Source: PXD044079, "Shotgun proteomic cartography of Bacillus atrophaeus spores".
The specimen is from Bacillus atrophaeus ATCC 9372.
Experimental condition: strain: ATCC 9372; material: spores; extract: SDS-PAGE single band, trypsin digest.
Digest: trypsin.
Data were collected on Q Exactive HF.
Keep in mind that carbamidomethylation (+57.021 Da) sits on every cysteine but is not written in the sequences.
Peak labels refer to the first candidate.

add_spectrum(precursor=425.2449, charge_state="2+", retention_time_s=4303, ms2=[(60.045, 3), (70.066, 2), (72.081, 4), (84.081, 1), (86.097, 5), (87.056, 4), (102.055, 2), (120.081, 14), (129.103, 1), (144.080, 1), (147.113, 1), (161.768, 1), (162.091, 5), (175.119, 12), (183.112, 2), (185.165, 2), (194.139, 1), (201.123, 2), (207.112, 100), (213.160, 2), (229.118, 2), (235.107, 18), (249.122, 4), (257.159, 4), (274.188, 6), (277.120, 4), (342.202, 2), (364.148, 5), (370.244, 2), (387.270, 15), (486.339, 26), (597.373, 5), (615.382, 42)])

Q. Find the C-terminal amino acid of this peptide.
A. Arginine, symbol R.

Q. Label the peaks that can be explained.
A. 60.045 a1, 72.081 immonium V, 86.097 immonium L/I, 102.055 immonium E, 120.081 immonium F, 175.119 y1, 185.165 int. VL-CO, 201.123 int. EV-CO, 207.112 a2, 213.160 int. VL, 229.118 int. EV, 235.107 b2, 249.122 int. FE-CO, 257.159 y2-NH3, 274.188 y2, 277.120 int. FE, 342.202 int. EVL, 364.148 b3, 370.244 y3-NH3, 387.270 y3, 486.339 y4, 597.373 y5-H2O, 615.382 y5

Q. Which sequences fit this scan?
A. SFEVLVR
ID confidence: 0.99